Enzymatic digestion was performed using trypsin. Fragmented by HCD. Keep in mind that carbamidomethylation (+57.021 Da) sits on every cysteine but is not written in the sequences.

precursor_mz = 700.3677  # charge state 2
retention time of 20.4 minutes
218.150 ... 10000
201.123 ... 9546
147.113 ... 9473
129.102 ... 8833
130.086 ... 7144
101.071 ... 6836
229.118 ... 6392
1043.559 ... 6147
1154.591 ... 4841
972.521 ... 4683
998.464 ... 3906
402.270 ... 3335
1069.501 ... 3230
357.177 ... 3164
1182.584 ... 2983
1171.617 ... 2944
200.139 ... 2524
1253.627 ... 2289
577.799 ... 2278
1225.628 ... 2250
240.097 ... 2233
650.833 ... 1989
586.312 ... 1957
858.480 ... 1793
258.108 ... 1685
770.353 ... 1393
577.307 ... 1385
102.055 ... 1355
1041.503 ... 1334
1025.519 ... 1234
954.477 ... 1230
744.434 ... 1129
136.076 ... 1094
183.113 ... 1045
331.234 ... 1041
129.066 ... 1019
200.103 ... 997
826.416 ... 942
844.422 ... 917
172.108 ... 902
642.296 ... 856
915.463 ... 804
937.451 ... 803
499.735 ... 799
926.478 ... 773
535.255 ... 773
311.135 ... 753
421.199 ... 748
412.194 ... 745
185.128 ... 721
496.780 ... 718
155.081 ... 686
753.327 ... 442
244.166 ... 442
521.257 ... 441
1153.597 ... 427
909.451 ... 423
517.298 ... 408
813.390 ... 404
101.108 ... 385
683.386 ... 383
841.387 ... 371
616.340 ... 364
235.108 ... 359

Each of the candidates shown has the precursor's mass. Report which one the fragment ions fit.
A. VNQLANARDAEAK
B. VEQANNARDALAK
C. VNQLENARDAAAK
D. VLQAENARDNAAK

Choice B (VEQANNARDALAK).

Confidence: firm
Fragment annotation: 147.113 y1 +K | 218.150 y2 +A | 331.234 y3 +L | 402.270 y4 +A | 517.298 y5 +D | 744.434 y7 +AR | 858.480 y8 +N | 972.521 y9 +N | 1043.559 y10 +A | 1171.617 y11 +Q | 586.312 y11²⁺ | 650.833 y12²⁺ +E | 229.118 b2 +VE | 357.177 b3 +Q | 998.464 b9 | 499.735 b9²⁺ | 1069.501 b10 +A | 535.255 b10²⁺ | 1182.584 b11 +L | 1253.627 b12 +A | 129.102 y1-H2O | 130.086 y1-NH3 | 200.139 y2-H2O | 1153.597 y11-H2O | 1154.591 y11-NH3 | 577.307 y11-H2O²⁺ | 577.799 y11-NH3²⁺ | 201.123 a2 | 1041.503 a10 | 1225.628 a12 | 172.108 int(QA-CO) | 185.128 int(AL) | 200.103 int(QA) | 240.097 int(EQ-H2O) | 258.108 int(EQ) | 101.071 imm. Q | 101.108 imm. K | 102.055 imm. E